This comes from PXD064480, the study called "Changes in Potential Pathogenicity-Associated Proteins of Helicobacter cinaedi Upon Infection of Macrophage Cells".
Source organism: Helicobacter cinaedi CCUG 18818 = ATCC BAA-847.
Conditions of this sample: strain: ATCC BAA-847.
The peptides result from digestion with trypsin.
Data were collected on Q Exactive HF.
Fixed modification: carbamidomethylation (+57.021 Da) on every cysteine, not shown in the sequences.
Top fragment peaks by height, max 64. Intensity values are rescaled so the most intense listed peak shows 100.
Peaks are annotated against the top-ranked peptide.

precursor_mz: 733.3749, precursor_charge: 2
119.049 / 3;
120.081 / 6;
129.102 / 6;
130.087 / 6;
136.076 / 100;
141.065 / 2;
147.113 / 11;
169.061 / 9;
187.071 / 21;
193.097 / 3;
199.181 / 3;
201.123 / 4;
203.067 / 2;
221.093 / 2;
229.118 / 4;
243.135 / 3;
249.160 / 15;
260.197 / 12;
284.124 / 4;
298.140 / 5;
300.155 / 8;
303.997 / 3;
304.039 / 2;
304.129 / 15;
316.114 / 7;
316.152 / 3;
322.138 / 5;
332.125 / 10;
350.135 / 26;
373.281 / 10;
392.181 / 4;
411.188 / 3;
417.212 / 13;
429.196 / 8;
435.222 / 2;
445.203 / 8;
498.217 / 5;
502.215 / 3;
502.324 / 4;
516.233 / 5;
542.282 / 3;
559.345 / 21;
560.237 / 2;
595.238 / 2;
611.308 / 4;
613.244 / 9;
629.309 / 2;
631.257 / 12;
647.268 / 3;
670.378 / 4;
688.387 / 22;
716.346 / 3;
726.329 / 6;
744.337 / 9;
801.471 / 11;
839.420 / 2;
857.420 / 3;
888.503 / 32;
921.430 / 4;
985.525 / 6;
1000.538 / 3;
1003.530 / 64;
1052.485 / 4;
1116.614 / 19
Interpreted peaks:
147.113	y1 +K
260.197	y2 +I
373.281	y3 +I
502.324	y4 +E
559.345	y5 +G
688.387	y6 +E
801.471	y7 +I
888.503	y8 +S
1003.530	y9 +D
1116.614	y10 +I
187.071	b2 +EG
350.135	b3 +Y
129.102	y1-H2O
130.087	y1-NH3
670.378	y6-H2O
985.525	y9-H2O
169.061	b2-H2O
332.125	b3-H2O
560.237	b5-H2O
647.268	b6-H2O
322.138	a3
193.097	internal GY-CO
201.123	internal SI
203.067	internal DS
221.093	internal GY
229.118	internal ID
243.135	internal IE
298.140	internal IDS-H2O
300.155	internal IEG
316.114	internal EGE
316.152	internal IDS
392.181	internal YID
429.196	internal IEGE
136.076	Imm-Y
Matches:
- EGYIDSIEGEIIK, firm
PTMs: none | Intensity explained: 74% | Organism: Helicobacter cinaedi